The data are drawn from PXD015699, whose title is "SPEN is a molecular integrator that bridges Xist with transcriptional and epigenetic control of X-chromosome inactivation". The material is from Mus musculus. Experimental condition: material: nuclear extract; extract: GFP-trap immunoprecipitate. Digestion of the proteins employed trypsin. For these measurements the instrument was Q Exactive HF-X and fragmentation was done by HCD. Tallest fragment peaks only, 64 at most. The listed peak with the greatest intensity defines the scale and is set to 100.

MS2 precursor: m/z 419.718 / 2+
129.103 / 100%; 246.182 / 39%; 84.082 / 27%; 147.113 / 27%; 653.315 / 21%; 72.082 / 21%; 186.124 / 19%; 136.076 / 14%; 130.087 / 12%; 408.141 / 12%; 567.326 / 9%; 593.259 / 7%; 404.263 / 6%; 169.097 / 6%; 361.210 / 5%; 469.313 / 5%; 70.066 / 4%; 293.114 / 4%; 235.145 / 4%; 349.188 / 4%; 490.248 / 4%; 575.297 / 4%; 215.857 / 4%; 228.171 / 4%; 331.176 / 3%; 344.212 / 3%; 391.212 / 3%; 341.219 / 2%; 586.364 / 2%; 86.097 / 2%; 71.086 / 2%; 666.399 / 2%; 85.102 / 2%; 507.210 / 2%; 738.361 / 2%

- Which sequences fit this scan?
  GKYEDVK
Reliability: almost certain, 99%

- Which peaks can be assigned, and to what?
  y1-H2O: 129.103
y2: 246.182
immonium K-NH3: 84.082
y1: 147.113
y5: 653.315
immonium V: 72.082
b2: 186.124
immonium Y: 136.076
y1-NH3: 130.087
internal YED: 408.141
b5: 593.259
b2-NH3: 169.097
y3: 361.210
internal YE: 293.114
b3: 349.188
y4: 490.248
y2-H2O: 228.171
b3-H2O: 331.176
y6 2+: 391.212
internal YEDV: 507.210

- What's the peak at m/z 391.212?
  The annotation at m/z 391.212 is y6 2+, which stands for the last 6 residues (KYEDVK), charge 2+.

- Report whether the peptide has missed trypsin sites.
  Uncut after K2; total 1.

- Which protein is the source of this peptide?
  Nuclear receptor corepressor 1 (Ncor1, Q60974), residues 1442 to 1448.

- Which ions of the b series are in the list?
  b2, b3 and b5.